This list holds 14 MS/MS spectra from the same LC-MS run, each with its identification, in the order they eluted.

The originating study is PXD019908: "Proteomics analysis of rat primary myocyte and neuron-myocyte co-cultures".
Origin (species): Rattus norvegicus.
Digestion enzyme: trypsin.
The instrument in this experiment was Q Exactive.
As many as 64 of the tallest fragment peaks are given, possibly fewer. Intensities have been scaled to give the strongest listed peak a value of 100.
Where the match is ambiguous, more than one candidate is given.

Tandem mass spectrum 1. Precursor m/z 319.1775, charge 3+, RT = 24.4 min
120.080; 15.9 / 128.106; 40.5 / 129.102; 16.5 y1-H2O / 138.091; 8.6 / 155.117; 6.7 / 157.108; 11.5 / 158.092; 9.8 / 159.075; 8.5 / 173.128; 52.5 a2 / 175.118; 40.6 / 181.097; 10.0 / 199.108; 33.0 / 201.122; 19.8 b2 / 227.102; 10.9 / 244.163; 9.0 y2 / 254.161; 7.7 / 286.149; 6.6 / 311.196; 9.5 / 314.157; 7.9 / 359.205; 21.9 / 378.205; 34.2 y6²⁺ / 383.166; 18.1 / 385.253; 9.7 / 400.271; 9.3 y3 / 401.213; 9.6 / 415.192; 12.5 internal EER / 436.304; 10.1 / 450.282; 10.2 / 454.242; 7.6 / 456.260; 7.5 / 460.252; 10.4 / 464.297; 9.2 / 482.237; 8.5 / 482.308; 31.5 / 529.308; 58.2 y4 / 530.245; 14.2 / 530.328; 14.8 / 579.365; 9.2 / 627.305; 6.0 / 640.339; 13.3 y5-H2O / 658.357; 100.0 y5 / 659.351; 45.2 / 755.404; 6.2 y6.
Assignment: VTPEERPK
Reliability: very high
Also possible: none found
Elemental formula: C41H70N12O14; Cleavages seen: 5 of 7; Source protein: Glucose-6-phosphate 1-dehydrogenase (G6pdx, P05370); Species: Rattus norvegicus

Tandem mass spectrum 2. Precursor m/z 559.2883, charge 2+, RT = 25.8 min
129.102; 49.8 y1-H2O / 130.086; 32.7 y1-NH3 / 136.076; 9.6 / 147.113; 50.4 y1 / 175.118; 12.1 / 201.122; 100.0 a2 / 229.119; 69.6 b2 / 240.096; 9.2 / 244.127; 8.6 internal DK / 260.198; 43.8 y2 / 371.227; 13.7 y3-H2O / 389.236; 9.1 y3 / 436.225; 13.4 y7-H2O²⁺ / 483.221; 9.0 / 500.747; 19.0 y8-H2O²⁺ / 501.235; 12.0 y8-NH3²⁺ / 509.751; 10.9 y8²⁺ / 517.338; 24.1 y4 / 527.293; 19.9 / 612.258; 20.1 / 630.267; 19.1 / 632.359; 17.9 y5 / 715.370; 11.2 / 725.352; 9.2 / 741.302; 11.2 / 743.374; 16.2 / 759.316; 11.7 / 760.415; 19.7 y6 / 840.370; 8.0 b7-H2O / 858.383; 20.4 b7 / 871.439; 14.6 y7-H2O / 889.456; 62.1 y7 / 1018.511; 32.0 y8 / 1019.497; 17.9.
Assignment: VEEQDKEIK
Reliability: very high
Also possible: none found
Elemental formula: C47H80N12O19; Cleavages seen: 8 of 8

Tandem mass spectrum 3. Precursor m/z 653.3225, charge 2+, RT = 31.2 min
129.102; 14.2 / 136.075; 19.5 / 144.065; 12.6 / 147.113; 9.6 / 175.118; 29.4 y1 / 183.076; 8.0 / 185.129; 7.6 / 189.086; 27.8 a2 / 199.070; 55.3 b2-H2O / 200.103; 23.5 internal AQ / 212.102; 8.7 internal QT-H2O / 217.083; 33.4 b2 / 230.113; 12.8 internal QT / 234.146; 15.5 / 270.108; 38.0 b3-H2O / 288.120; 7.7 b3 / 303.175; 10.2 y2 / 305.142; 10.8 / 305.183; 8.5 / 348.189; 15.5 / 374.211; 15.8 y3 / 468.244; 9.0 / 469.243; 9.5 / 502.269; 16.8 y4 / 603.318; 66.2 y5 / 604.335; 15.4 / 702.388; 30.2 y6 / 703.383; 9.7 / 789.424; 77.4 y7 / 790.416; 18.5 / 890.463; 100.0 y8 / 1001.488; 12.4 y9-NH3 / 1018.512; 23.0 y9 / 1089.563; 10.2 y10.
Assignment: DTAQTSVTQAQR
Reliability: very high
Also possible: none found
Elemental formula: C51H88N18O22; Cleavages seen: 10 of 11; Source protein: Nuclear mitotic apparatus protein 1 (Numa1, F1LW91); Species: Rattus norvegicus

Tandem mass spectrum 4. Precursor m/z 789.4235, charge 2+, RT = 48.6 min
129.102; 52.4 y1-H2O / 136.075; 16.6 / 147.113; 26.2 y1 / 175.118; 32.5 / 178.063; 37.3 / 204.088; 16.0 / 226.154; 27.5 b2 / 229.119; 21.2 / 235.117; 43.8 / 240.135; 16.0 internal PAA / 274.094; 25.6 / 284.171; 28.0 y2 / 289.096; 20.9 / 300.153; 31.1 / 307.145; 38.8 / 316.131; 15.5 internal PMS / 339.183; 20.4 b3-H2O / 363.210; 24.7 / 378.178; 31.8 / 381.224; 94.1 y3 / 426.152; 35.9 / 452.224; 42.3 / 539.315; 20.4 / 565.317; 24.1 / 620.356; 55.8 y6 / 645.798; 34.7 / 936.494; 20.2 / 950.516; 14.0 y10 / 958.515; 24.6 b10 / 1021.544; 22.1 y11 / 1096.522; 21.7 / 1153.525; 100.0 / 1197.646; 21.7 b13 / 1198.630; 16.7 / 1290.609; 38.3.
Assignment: KPMSLASGSVPAAPHK
Reliability: high
Also possible: none found
Elemental formula: C69H116N20O20S; Cleavages seen: 7 of 15; Source protein: Microtubule-associated protein 4 (Map4, Q5M7W5); Species: Rattus norvegicus

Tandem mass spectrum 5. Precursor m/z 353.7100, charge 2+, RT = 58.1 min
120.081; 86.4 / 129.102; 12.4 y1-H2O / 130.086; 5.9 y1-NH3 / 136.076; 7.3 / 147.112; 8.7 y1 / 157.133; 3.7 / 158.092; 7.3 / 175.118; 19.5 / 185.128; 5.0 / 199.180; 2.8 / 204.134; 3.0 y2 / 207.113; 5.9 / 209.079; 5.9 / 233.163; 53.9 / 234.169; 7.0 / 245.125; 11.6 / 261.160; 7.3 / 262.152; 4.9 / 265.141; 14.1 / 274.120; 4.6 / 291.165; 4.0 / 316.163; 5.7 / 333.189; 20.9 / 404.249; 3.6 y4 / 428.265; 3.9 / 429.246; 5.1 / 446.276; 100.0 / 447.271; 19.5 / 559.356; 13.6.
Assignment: KSSSLGK
Reliability: high
Also possible: none found
Elemental formula: C29H55N9O11; Cleavages seen: 3 of 6

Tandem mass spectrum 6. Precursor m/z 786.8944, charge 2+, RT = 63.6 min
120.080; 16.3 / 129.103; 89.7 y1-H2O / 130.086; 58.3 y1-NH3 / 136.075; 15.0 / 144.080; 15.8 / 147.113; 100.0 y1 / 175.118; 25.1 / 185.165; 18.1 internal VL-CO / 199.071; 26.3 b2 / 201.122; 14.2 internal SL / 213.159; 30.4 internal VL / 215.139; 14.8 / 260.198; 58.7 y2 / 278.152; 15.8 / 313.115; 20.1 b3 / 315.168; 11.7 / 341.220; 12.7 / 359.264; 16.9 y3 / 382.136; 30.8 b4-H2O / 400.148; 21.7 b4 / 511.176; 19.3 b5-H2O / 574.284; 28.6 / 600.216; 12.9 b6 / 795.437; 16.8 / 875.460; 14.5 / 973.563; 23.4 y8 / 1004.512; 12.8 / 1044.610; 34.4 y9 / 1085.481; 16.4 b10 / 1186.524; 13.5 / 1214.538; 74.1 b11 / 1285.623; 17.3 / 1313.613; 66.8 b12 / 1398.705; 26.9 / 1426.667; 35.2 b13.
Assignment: [Gln->pyro-Glu]-QSNSEASLREEVLK
Reliability: very high
Also possible: none found
Elemental formula: C65H109N19O26; Cleavages seen: 9 of 13; Source protein: Programmed cell death 6-interacting protein (Pdcd6ip, Q9QZA2); Species: Rattus norvegicus

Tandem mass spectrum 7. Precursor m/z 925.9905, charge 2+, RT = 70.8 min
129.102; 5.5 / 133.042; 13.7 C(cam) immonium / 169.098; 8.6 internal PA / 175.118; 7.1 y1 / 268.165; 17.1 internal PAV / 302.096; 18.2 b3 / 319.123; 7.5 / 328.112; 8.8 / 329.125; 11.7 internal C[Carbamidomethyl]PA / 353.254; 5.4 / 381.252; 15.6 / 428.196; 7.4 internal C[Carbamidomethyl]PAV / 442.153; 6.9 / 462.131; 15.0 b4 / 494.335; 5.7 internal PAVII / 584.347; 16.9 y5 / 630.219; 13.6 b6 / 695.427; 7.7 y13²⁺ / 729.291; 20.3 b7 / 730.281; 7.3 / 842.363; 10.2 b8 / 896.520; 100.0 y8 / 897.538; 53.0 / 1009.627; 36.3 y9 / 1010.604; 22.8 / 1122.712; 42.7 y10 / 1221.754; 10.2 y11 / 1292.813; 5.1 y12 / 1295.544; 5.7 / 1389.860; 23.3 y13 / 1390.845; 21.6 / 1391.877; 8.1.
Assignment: DGEC[Carbamidomethyl]PAVIIPSKPLAQR
Reliability: very high
Also possible: none found
Elemental formula: C80H135N23O25S; Cleavages seen: 9 of 16; Source protein: Choline transporter-like protein 2 (Slc44a2, B4F795); Species: Rattus norvegicus

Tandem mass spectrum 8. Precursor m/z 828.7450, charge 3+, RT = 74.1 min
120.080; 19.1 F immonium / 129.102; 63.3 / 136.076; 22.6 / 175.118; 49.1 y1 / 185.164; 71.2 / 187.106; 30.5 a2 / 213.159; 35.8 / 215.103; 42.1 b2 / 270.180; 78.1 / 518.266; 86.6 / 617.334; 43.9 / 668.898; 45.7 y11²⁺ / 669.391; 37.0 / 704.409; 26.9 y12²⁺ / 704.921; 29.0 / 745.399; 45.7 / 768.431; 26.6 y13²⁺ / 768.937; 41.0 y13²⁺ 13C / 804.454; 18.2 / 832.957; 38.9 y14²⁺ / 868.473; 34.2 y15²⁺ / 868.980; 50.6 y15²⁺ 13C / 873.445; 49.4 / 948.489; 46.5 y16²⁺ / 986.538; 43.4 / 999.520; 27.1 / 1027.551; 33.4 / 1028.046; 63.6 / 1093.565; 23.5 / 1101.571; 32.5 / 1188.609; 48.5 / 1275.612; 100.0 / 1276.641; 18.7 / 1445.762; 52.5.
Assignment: VDSEGTC[Carbamidomethyl]AEQAPHFLLRPTSIR
Reliability: high
Also possible: none found
Elemental formula: C106H170N32O35S; Cleavages seen: 8 of 21; Source protein: Obscurin, cytoskeletal calmodulin and titin-interacting RhoGEF (Obscn, A0A0G2JUP3); Species: Rattus norvegicus
Probable second peptide in the scan: VIGLSSDLQQVGGASAR/2 at m/z 829.45, with b2 213.159, b3 270.180, y6 518.266, y7 617.334, y9 873.445, y13 1275.612

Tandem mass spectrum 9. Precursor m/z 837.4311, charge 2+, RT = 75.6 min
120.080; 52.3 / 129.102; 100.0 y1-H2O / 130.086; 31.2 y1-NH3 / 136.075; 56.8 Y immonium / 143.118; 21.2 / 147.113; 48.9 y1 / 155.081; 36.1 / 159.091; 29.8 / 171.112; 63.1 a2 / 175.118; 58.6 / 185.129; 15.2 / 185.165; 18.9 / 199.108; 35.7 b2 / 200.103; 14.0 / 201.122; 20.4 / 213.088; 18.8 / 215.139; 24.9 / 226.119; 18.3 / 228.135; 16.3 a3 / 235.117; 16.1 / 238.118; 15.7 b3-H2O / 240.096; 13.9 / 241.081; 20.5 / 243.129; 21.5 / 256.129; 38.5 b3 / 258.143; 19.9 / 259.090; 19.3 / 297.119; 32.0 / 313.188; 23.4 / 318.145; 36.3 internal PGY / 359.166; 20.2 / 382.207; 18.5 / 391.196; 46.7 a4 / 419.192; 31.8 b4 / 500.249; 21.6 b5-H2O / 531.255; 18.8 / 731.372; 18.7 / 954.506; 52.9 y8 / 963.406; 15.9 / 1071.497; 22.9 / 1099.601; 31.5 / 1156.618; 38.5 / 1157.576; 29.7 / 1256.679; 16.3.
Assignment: TPGYVTTPHTMDLLK
Reliability: high
Also possible: none found
Elemental formula: C75H120N18O23S; Cleavages seen: 5 of 14

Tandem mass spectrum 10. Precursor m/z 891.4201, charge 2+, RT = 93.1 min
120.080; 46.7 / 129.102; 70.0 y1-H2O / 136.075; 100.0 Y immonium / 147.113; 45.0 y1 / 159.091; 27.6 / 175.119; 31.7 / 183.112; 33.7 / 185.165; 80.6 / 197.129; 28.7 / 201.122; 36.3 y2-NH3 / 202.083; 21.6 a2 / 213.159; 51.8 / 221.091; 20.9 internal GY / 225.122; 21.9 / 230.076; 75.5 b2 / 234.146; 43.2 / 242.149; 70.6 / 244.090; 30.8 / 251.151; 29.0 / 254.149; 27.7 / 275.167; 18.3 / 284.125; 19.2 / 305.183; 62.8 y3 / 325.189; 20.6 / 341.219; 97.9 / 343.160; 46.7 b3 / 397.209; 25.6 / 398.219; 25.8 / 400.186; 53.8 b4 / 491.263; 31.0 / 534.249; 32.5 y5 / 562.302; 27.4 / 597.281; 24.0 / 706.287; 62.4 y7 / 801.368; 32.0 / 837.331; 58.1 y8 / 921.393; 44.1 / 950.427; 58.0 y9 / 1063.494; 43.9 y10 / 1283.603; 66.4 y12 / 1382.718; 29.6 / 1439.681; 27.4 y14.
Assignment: NDLGVGYLLMGDNDSAK
Reliability: very high
Also possible: none found
Elemental formula: C75H120N20O28S; Cleavages seen: 11 of 16

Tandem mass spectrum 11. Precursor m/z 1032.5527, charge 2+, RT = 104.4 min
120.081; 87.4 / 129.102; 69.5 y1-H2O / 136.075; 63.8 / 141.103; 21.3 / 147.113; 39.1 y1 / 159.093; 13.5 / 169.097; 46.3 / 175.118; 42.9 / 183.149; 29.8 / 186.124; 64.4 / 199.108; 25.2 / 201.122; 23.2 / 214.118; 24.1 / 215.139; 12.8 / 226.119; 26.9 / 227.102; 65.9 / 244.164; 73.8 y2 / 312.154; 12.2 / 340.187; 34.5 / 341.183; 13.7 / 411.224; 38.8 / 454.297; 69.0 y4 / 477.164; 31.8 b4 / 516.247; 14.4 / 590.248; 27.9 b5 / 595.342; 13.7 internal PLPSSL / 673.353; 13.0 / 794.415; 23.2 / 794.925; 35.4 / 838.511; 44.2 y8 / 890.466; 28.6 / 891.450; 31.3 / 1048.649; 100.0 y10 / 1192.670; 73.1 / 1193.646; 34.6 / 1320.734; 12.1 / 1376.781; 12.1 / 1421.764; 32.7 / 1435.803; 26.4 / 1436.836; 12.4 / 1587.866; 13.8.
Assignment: MEDTLVNNVPLPSSLPLPK
Reliability: high
Also possible: none found
Elemental formula: C92H154N22O29S; Cleavages seen: 7 of 18; Source protein: Proline-rich coiled-coil 2C (Prrc2c, A0ABK0LXS5); Species: Rattus norvegicus

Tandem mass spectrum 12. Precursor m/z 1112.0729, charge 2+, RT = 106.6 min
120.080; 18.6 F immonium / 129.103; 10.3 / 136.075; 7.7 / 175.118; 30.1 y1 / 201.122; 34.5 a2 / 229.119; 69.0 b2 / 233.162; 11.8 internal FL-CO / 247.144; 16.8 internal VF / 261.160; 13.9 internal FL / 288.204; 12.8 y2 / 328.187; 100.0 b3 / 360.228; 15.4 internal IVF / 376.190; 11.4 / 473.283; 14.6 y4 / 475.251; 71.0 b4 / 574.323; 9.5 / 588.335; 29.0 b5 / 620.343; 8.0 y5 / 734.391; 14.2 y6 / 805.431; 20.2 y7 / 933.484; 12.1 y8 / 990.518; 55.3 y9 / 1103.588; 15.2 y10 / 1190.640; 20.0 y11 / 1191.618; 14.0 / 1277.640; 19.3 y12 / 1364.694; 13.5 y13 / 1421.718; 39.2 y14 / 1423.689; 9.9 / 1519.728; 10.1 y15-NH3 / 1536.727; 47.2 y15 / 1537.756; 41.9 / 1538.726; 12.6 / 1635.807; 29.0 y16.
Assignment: DIVFLVDGSSSLGQANFNAIR
Reliability: very high
Also possible: none found
Elemental formula: C98H155N27O32; Cleavages seen: 18 of 20

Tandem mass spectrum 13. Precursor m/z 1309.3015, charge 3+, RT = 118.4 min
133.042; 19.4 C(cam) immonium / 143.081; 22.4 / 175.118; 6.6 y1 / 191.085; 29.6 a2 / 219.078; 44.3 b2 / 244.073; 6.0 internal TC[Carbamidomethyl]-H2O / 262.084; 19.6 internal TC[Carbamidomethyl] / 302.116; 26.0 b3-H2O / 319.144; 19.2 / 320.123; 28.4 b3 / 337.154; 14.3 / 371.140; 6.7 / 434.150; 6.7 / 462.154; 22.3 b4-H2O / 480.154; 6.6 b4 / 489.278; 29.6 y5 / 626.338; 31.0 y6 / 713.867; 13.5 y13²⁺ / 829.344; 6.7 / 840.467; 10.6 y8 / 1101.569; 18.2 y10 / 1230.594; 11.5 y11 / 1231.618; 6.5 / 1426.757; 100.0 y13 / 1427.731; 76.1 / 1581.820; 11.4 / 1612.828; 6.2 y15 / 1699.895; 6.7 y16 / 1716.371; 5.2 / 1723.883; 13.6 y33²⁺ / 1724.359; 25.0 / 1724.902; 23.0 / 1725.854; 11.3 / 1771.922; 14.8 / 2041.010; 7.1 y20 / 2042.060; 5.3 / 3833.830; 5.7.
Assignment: SMTC[Carbamidomethyl]PSTGLEEDILTHIGNVASSVPVENFTIHGGLSR
Reliability: high
Also possible: none found
Elemental formula: C167H269N47O58S2; Cleavages seen: 13 of 36

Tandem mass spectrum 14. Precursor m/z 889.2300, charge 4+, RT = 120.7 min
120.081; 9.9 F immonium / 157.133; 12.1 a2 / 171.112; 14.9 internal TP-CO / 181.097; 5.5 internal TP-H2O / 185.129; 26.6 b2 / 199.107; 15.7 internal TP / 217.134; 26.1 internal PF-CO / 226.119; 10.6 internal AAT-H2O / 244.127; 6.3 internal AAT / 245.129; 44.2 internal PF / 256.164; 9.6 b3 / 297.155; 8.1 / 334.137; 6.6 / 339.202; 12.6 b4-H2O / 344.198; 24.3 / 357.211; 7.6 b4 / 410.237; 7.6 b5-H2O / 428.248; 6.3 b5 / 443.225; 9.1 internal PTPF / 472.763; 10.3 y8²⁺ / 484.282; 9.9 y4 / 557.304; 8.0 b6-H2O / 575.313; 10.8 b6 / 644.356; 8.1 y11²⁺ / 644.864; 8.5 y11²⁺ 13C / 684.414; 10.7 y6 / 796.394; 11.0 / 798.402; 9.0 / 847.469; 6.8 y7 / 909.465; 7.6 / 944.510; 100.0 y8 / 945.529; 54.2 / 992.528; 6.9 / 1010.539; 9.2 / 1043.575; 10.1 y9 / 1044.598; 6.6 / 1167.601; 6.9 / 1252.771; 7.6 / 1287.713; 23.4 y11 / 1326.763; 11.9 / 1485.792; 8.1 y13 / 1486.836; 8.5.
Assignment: LAATAFISQGVPVHLFSDITPTPFVPYTVSHLK
Reliability: high
Also possible: none found
Elemental formula: C169H257N39O45; Cleavages seen: 12 of 32; Source protein: Phosphoglucomutase 2 (Pgm2, F7FLB2); Species: Rattus norvegicus